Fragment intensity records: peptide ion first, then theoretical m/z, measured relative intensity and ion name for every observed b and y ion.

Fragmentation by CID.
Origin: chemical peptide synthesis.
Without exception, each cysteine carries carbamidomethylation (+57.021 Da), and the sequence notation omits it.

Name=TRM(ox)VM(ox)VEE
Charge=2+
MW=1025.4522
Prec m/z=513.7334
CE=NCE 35
m/z | 相対強度 | 帰属
:--- | :--- | :---
148.060 | 30 | y(1)
258.156 | 30 | b(2)
277.103 | 90 | y(2)
326.151 | 30 | b(5) 2+
376.171 | 260 | y(3)
405.191 | 40 | b(3)
440.207 | 1000 | b(7) 2+
504.260 | 840 | b(4)
523.207 | 40 | y(4)
622.275 | 10 | y(5)
651.295 | 230 | b(5)
750.364 | 390 | b(6)
769.311 | 40 | y(6)
879.406 | 430 | b(7)

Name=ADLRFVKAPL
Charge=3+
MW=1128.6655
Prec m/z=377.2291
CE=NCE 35
m/z | 相対強度 | 帰属
:--- | :--- | :---
187.071 | 100 | b(2)
214.647 | 20 | y(4) 2+
229.155 | 60 | y(2)
300.155 | 110 | b(3)
302.166 | 20 | b(5) 2+
337.715 | 130 | y(6) 2+
351.700 | 20 | b(6) 2+
415.766 | 100 | y(7) 2+
428.287 | 60 | y(4)
451.266 | 50 | b(8) 2+
456.257 | 20 | b(4)
472.308 | 1000 | y(8) 2+
499.793 | 140 | b(9) 2+
527.355 | 30 | y(5)
529.821 | 400 | y(9) 2+
702.393 | 20 | b(6)

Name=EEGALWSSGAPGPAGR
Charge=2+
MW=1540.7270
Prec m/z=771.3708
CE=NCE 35
m/z | 相対強度 | 帰属
:--- | :--- | :---
232.140 | 10 | y(2)
341.685 | 20 | y(8) 2+
400.230 | 20 | y(4)
428.717 | 20 | y(10) 2+
457.252 | 20 | y(5)
500.235 | 40 | b(5)
554.305 | 1000 | y(6)
578.299 | 20 | y(12) 2+
625.342 | 80 | y(7)
642.328 | 30 | y(14) 2+
682.363 | 150 | y(8)
686.314 | 100 | b(6)
856.427 | 390 | y(10)
860.378 | 50 | b(8)
917.400 | 40 | b(9)
988.437 | 370 | b(10)
1042.506 | 290 | y(11)
1142.511 | 10 | b(12)
1155.591 | 80 | y(12)
1283.649 | 10 | y(14)
1310.601 | 20 | b(14)

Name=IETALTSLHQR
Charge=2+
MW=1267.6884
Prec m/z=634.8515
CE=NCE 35
m/z | 相対強度 | 帰属
:--- | :--- | :---
243.134 | 150 | b(2)
303.178 | 200 | y(2)
320.680 | 30 | y(5) 2+
344.182 | 100 | b(3)
371.204 | 110 | y(6) 2+
415.219 | 170 | b(4)
427.746 | 100 | y(7) 2+
440.236 | 420 | y(3)
463.264 | 120 | y(8) 2+
483.766 | 60 | b(9) 2+
513.788 | 1000 | y(9) 2+
528.303 | 130 | b(5)
553.320 | 230 | y(4)
578.309 | 290 | y(10) 2+
629.350 | 10 | b(6)
640.353 | 170 | y(5)
716.383 | 50 | b(7)
741.400 | 930 | y(6)
829.467 | 50 | b(8)
854.484 | 460 | y(7)
925.521 | 190 | y(8)
966.525 | 190 | b(9)
1026.569 | 400 | y(9)
1094.584 | 90 | b(10)
1155.612 | 10 | y(10)

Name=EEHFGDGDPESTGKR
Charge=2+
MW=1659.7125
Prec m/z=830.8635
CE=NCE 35
m/z | 相対強度 | 帰属
:--- | :--- | :---
360.235 | 20 | y(3)
396.151 | 70 | b(3)
461.283 | 20 | y(4)
543.220 | 50 | b(4)
548.315 | 70 | y(5)
600.241 | 30 | b(5)
633.291 | 30 | y(12) 2+
701.821 | 180 | y(13) 2+
715.268 | 160 | b(6)
766.342 | 70 | y(14) 2+
772.290 | 20 | b(7)
774.410 | 1000 | y(7)
887.317 | 440 | b(8)
889.437 | 60 | y(8)
946.459 | 290 | y(9)
1061.486 | 40 | y(10)
1113.412 | 30 | b(10)
1118.507 | 180 | y(11)
1265.576 | 100 | y(12)
1486.608 | 20 | b(14)

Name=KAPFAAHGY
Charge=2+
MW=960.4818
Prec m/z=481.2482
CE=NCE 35
m/z | 相対強度 | 帰属
:--- | :--- | :---
182.081 | 40 | y(1)
200.139 | 220 | b(2)
239.103 | 20 | y(2)
362.200 | 20 | b(7) 2+
376.162 | 90 | y(3)
381.682 | 310 | y(7) 2+
390.711 | 180 | b(8) 2+
417.201 | 10 | y(8) 2+
447.199 | 20 | y(4)
518.236 | 20 | y(5)
665.304 | 20 | y(6)
723.394 | 20 | b(7)
762.357 | 1000 | y(7)
780.415 | 20 | b(8)

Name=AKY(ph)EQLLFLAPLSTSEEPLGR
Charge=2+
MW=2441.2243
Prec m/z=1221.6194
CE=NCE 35
m/z | 相対強度 | 帰属
:--- | :--- | :---
442.277 | 90 | y(4)
443.169 | 30 | b(3)
571.320 | 50 | y(5)
572.212 | 40 | b(4)
685.370 | 20 | y(13) 2+
700.270 | 40 | b(5)
787.394 | 50 | y(7)
813.354 | 50 | b(6)
815.446 | 20 | y(15) 2+
888.442 | 50 | y(8)
926.438 | 120 | b(7)
936.463 | 10 | b(16) 2+
975.474 | 110 | y(9)
1000.984 | 30 | b(17) 2+
1049.511 | 30 | b(18) 2+
1073.507 | 150 | b(8)
1088.558 | 30 | y(10)
1106.053 | 30 | b(19) 2+
1122.053 | 20 | y(19) 2+
1134.564 | 30 | b(20) 2+
1185.611 | 1000 | y(11)
1186.591 | 600 | b(9)
1256.648 | 610 | y(12)
1257.628 | 510 | b(10)
1369.732 | 260 | y(13)
1467.765 | 50 | b(12)
1516.801 | 390 | y(14)
1629.885 | 210 | y(15)
1742.876 | 70 | b(15)
1871.919 | 20 | b(16)

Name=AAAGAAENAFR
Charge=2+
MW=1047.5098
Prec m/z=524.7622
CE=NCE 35
m/z | 相対強度 | 帰属
:--- | :--- | :---
175.119 | 100 | y(1)
214.119 | 70 | b(3)
271.140 | 170 | b(4)
322.187 | 260 | y(2)
342.177 | 410 | b(5)
354.177 | 20 | y(6) 2+
389.696 | 120 | y(7) 2+
393.224 | 110 | y(3)
413.214 | 280 | b(6)
418.206 | 50 | y(8) 2+
453.725 | 980 | y(9) 2+
489.244 | 100 | y(10) 2+
507.267 | 460 | y(4)
542.257 | 90 | b(7)
636.310 | 560 | y(5)
656.300 | 60 | b(8)
707.347 | 1000 | y(6)
727.337 | 150 | b(9)
778.384 | 240 | y(7)
835.406 | 400 | y(8)
874.405 | 90 | b(10)
906.443 | 170 | y(9)

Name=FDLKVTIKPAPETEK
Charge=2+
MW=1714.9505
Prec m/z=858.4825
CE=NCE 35
m/z | 相対強度 | 帰属
:--- | :--- | :---
376.187 | 41 | b(3)
377.203 | 27 | y(3)
386.198 | 41 | y(7) 2+
409.245 | 14 | b(7) 2+
473.292 | 27 | b(8) 2+
504.282 | 81 | b(4)
506.246 | 27 | y(4)
557.311 | 54 | y(10) 2+
603.298 | 459 | y(5)
605.863 | 41 | b(11) 2+
606.845 | 95 | y(11) 2+
670.893 | 189 | y(12) 2+
674.336 | 81 | y(6)
704.398 | 189 | b(6)
720.909 | 68 | b(13) 2+
727.435 | 676 | y(13) 2+
771.388 | 1000 | y(7)
784.948 | 324 | y(14) 2+
817.482 | 689 | b(7)
899.483 | 554 | y(8)
945.577 | 149 | b(8)
1012.567 | 257 | y(9)
1113.667 | 797 | b(10)
1212.683 | 392 | y(11)
1339.762 | 95 | b(12)
1340.778 | 54 | y(12)
1440.810 | 41 | b(13)
1453.862 | 14 | y(13)
1568.889 | 27 | y(14)
1569.852 | 68 | b(14)

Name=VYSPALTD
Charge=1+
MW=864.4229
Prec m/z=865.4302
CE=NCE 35
m/z | 相対強度 | 帰属
:--- | :--- | :---
348.177 | 30 | y(3)
419.214 | 20 | y(4)
516.266 | 1000 | y(5)
518.261 | 90 | b(5)
603.298 | 570 | y(6)
631.345 | 720 | b(6)
732.393 | 320 | b(7)